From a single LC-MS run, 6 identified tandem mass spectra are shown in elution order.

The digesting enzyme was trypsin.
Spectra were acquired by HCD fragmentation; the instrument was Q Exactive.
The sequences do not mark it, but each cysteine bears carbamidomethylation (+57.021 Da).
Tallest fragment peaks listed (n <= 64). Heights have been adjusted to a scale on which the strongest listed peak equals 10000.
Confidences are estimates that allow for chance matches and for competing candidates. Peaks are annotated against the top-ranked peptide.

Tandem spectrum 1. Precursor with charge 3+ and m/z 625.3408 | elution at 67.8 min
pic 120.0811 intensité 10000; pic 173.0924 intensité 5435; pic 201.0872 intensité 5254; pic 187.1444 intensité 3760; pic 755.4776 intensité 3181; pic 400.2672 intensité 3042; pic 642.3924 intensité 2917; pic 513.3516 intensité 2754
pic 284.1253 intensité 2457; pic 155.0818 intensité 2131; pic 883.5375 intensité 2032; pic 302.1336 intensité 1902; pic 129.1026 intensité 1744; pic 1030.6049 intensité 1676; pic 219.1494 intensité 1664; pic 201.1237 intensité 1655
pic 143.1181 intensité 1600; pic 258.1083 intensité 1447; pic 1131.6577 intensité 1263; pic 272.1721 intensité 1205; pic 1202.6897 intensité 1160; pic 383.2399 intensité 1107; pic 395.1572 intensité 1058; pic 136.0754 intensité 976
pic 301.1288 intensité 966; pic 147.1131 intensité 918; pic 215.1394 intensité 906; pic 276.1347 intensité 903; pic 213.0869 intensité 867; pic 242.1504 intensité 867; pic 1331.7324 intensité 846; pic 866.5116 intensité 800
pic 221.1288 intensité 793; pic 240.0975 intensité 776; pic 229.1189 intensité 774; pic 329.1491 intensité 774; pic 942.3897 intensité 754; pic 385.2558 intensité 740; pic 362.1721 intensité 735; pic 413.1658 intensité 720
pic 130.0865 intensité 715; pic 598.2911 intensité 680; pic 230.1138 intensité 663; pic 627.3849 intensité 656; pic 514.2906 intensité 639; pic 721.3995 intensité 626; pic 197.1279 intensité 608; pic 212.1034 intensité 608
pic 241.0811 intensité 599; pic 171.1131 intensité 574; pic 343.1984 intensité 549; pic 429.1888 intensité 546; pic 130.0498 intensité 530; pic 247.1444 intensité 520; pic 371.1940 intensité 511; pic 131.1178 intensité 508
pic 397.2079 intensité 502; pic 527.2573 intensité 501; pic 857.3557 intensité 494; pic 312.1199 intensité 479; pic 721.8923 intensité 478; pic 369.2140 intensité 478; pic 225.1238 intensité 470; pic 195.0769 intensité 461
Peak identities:
147.1131: y1
400.2672: y3
513.3516: y4
642.3924: y5
755.4776: y6
883.5375: y7
1030.6049: y8
1131.6577: y9
1202.6897: y10
1331.7324: y11
201.0872: b2
302.1336: b3
129.1026: y1-H2O
130.0865: y1-NH3
383.2399: y3-NH3
866.5116: y7-NH3
721.3995: y12-H2O(2+)
721.8923: y12-NH3(2+)
284.1253: b3-H2O
397.2079: b4-H2O
173.0924: a2
187.1444: internal-TL-CO
197.1279: internal-TL-H2O
215.1394: internal-TL
230.1138: internal-QE-CO
240.0975: internal-QE-H2O
242.1504: internal-LQ
258.1083: internal-QE
276.1347: internal-FQ
343.1984: internal-TLQ
371.1940: internal-LQE
120.0811: Imm-F
Sequence: AETLQEATFQLELPRK
Posterior probability: 99%
Monoisotopic mass: 1872.9945 Da; Backbone bonds with an ion: 12 of 15; Order taken from the database: A1-E2, L4-Q5, P14-R15

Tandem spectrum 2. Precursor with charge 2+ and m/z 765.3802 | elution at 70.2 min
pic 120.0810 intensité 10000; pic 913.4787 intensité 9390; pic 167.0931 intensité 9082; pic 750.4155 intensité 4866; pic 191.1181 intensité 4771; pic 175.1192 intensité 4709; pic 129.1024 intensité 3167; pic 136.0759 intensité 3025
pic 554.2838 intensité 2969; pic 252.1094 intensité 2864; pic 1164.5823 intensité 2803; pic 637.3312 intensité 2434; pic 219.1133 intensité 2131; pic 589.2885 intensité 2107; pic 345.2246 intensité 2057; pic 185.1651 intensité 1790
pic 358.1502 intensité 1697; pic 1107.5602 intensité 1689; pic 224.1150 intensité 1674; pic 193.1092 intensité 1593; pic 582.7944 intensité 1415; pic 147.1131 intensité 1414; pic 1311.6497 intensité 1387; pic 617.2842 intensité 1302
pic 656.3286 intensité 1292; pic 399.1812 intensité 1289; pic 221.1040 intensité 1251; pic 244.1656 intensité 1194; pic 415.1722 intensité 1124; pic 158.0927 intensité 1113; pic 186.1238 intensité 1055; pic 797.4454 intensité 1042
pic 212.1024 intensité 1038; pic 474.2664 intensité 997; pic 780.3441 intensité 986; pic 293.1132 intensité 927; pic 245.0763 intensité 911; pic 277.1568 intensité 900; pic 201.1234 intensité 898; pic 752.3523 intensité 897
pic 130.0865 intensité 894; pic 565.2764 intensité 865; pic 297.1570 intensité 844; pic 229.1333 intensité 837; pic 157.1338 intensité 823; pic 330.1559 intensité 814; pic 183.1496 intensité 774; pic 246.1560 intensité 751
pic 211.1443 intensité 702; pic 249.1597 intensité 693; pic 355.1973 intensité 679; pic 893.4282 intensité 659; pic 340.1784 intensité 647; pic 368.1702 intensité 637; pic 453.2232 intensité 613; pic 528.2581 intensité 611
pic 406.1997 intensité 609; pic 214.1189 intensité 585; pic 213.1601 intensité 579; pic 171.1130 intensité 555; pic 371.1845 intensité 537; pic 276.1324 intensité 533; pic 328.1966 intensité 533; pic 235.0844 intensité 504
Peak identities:
175.1192: y1
345.2246: y3
474.2664: y4
637.3312: y5
750.4155: y6
893.4282: b8
158.0927: y1-NH3
328.1966: y3-NH3
297.1570: b3-H2O
136.0759: Imm-Y
Sequence: EKGYCAALYEGLR
Posterior probability: 90%
Monoisotopic mass: 1528.7344 Da; Backbone bonds with an ion: 5 of 12; Order taken from the database: E1-A7, G11-L12

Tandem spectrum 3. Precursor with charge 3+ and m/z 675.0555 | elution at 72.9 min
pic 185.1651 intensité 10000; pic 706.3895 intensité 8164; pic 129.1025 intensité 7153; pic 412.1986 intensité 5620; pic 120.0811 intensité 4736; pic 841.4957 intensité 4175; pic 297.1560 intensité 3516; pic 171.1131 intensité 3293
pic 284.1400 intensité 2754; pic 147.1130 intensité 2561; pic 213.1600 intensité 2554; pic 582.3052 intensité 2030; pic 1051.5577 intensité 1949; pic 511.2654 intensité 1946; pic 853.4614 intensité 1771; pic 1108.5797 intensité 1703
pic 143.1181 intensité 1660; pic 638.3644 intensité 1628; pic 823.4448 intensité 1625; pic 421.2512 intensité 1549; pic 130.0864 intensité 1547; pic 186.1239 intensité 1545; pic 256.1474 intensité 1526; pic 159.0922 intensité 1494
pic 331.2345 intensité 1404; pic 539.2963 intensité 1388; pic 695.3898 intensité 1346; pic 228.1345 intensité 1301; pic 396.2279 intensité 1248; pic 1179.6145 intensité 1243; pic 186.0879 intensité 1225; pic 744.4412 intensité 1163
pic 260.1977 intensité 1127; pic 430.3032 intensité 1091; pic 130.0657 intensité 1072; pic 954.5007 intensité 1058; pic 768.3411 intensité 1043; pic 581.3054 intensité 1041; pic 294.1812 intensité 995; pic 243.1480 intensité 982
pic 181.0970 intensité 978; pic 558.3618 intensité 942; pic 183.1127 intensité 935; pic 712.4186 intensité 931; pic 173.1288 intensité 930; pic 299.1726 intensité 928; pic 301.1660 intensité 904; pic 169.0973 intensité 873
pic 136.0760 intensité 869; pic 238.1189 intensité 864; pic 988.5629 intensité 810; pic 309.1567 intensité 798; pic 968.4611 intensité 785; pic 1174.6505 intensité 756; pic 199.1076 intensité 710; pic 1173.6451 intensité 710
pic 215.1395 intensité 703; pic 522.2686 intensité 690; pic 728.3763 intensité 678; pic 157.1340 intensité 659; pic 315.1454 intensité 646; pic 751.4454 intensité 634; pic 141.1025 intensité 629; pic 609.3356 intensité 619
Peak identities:
147.1130: y1
260.1977: y2
331.2345: y3
430.3032: y4
558.3618: y5
744.4412: y6
841.4957: y7
421.2512: y7(2+)
988.5629: y8
1173.6451: y10
213.1600: b2
751.4454: b8
129.1025: y1-H2O
130.0864: y1-NH3
185.1651: a2
297.1560: internal-PAQ
299.1726: internal-AQV
396.2279: internal-PAQV
412.1986: internal-PWQ
511.2654: internal-PWQV
581.3054: internal-PAQVGQ
582.3052: internal-PWQVA
695.3898: internal-PWQVAI
120.0811: Imm-F
159.0922: Imm-W
1174.6505: y10 13C
Sequence: IVGGKPAQVGQFPWQVAIK
Posterior probability: 99%
Monoisotopic mass: 2022.1415 Da; Backbone bonds with an ion: 11 of 18; Order taken from the database: I1-V2, G3-Q8, G10-Q11

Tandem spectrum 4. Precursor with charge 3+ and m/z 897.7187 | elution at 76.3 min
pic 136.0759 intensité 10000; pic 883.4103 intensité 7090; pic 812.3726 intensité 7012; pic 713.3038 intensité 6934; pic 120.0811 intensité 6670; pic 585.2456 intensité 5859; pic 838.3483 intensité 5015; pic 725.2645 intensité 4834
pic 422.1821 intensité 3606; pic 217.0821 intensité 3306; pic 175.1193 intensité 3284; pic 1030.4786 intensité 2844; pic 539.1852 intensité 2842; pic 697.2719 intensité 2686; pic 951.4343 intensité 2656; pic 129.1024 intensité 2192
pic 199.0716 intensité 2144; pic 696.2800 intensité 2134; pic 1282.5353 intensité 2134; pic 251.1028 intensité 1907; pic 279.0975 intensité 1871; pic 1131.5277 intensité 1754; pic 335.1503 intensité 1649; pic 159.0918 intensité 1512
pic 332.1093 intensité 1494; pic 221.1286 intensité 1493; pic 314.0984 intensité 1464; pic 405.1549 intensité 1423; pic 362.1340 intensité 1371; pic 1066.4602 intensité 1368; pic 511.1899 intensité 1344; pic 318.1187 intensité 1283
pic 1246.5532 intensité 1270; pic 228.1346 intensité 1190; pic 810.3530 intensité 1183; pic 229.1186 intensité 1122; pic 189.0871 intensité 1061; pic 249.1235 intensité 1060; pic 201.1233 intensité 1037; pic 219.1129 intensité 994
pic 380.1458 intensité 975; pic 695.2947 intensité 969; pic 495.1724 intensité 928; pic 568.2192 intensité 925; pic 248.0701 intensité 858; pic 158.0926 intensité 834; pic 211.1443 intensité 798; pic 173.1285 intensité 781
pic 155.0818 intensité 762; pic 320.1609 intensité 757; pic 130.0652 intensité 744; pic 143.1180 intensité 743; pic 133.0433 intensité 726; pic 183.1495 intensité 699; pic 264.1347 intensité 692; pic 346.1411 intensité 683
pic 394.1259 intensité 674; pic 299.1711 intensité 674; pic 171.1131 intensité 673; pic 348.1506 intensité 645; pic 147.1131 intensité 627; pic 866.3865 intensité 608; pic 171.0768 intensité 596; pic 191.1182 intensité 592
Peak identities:
175.1193: y1
335.1503: y2
422.1821: y3
585.2456: y4
713.3038: y5
812.3726: y6
883.4103: y7
1030.4786: y8
1131.5277: y9
1246.5532: y10
539.1852: b5
725.2645: b6
838.3483: b7
951.4343: b8
1066.4602: b9
1282.5353: b11
158.0926: y1-NH3
405.1549: y3-NH3
568.2192: y4-NH3
695.2947: y5-H2O
696.2800: y5-NH3
348.1506: y5-H2O(2+)
866.3865: y7-NH3
511.1899: a5
697.2719: a6
810.3530: a7
143.1180: internal-AV-CO
171.1131: internal-AV
189.0871: internal-DT-CO
191.1182: internal-FA-CO
199.0716: internal-DT-H2O
201.1233: internal-ID-CO
217.0821: internal-DT
219.1129: internal-FA
221.1286: internal-TF-CO
228.1346: internal-VQ
229.1186: internal-ID
248.0701: internal-SC
249.1235: internal-TF
251.1028: internal-YS
279.0975: internal-DY
299.1711: internal-AVQ
314.0984: internal-DTD-H2O
320.1609: internal-TFA
332.1093: internal-DTD
362.1340: internal-TDY-H2O
380.1458: internal-TDY
394.1259: internal-DYD
495.1724: internal-DTDY
120.0811: Imm-F
133.0433: Imm-C(cam)
136.0759: Imm-Y
159.0918: Imm-W
Sequence: GNDDHWIIDTDYDTFAVQYSCR
Posterior probability: 99%
Monoisotopic mass: 2690.1343 Da; Backbone bonds with an ion: 16 of 21; Order taken from the database: G1-H5, T10-D11

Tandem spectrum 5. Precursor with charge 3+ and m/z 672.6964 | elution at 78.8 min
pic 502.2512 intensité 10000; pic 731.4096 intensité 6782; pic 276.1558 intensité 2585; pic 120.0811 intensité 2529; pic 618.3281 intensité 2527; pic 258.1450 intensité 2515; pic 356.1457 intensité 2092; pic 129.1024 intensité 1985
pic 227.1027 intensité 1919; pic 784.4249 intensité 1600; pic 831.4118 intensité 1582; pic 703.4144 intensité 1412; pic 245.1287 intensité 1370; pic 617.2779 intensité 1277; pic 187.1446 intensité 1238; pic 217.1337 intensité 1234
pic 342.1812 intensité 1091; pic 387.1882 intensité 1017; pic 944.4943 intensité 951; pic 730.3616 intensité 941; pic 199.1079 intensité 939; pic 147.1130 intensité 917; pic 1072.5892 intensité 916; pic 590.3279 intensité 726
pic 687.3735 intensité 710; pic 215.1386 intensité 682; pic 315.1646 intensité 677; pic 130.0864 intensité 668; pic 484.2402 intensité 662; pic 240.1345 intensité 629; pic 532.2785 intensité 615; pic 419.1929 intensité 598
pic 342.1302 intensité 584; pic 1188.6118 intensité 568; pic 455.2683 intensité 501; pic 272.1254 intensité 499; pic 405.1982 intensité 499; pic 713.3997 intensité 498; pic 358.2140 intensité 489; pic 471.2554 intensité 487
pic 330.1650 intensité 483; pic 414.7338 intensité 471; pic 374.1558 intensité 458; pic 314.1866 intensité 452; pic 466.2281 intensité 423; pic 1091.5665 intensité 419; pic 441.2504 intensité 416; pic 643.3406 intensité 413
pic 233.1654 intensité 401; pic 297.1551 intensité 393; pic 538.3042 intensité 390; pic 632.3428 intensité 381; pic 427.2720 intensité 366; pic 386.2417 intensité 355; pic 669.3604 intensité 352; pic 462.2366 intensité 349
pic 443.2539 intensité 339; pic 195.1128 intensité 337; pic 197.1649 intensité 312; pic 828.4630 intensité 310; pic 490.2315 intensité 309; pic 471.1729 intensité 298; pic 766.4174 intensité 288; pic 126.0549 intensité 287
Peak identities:
147.1130: y1
276.1558: y2
405.1982: y3
502.2512: y4
617.2779: y5
730.3616: y6
831.4118: y7
944.4943: y8
1091.5665: y9
1188.6118: y10
643.3406: y11(2+)
315.1646: b3
471.2554: b5
618.3281: b6
731.4096: b7
828.4630: b8
414.7338: b8(2+)
1072.5892: b10
129.1024: y1-H2O
130.0864: y1-NH3
258.1450: y2-H2O
387.1882: y3-H2O
484.2402: y4-H2O
297.1551: b3-H2O
199.1079: b4-NH3(2+)
713.3997: b7-H2O
590.3279: a6
703.4144: a7
187.1446: internal-LT-CO
195.1128: internal-PP
215.1386: internal-LT
217.1337: internal-PF-CO
227.1027: internal-PE
245.1287: internal-PF
272.1254: internal-DVG
330.1650: internal-TLD
342.1302: internal-DPE
342.1812: internal-PPF
356.1457: internal-PEE
358.2140: internal-FLP
419.1929: internal-DVGF
443.2539: internal-LTLD
455.2683: internal-FLPP
471.1729: internal-DPEE
687.3735: internal-PFLTLD
120.0811: Imm-F
Sequence: KADVGFLPPFLTLDPEEK
Posterior probability: 99%
Monoisotopic mass: 2015.0615 Da; Backbone bonds with an ion: 14 of 17; Order taken from the database: K1-D3, V4-G5

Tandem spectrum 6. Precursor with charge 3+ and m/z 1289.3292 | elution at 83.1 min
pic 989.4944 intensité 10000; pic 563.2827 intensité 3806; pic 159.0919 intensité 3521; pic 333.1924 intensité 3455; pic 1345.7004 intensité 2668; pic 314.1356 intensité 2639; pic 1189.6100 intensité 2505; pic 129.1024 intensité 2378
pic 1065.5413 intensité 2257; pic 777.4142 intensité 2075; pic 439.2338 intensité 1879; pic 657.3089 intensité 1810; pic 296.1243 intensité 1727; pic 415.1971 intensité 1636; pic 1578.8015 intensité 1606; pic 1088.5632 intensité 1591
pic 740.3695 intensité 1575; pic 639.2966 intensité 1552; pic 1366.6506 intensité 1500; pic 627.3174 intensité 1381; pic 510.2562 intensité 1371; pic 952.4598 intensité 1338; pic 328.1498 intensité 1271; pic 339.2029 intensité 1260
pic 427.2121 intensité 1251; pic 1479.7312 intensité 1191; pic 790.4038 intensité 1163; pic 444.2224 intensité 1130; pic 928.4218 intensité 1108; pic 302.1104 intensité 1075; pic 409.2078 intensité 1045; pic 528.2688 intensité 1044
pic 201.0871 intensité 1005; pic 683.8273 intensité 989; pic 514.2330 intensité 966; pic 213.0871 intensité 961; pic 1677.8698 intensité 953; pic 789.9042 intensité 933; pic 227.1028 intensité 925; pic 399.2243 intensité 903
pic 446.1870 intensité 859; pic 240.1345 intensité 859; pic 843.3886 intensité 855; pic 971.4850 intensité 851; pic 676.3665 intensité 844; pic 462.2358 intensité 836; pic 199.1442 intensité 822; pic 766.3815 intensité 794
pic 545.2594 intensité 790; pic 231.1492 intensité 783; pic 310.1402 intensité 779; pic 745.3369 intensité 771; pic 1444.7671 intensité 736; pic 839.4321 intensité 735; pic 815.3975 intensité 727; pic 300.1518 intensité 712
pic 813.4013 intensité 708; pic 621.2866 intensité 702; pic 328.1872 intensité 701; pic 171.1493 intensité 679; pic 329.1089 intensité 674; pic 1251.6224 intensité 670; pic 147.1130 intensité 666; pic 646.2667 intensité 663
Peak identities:
147.1130: y1
333.1924: y2
462.2358: y3
563.2827: y4
676.3665: y5
777.4142: y6
989.4944: y8
1088.5632: y9
1189.6100: y10
1345.7004: y12
1444.7671: y13
439.2338: b3
766.3815: b6
952.4598: b7
1065.5413: b8
1251.6224: b9
1366.6506: b10
683.8273: b10(2+)
1479.7312: b11
740.3695: b11(2+)
1578.8015: b12
789.9042: b12(2+)
1677.8698: b13
839.4321: b13(2+)
129.1024: y1-H2O
444.2224: y3-H2O
971.4850: y8-H2O
171.1493: internal-VV-CO
199.1442: internal-VV
201.0871: internal-AE
213.0871: internal-PD
227.1028: internal-PE
296.1243: internal-PDT-H2O
310.1402: internal-PET-H2O
314.1356: internal-PDT
328.1498: internal-PET
328.1872: internal-DLV
399.2243: internal-VAEV
415.1971: internal-IWD
514.2330: internal-PETW
528.2688: internal-PDTIT
627.3174: internal-PETWI
657.3089: internal-PDTITE
159.0919: Imm-W
790.4038: b12(2+) 13C
Sequence: KYFPETWIWDLVVVDSSGVAEVGVTVPDTITEWK
Posterior probability: 99%
Monoisotopic mass: 3864.9502 Da; Backbone bonds with an ion: 20 of 33; Order taken from the database: K1-F3, P4-T6, V14-E21, G23-V24, P27-D28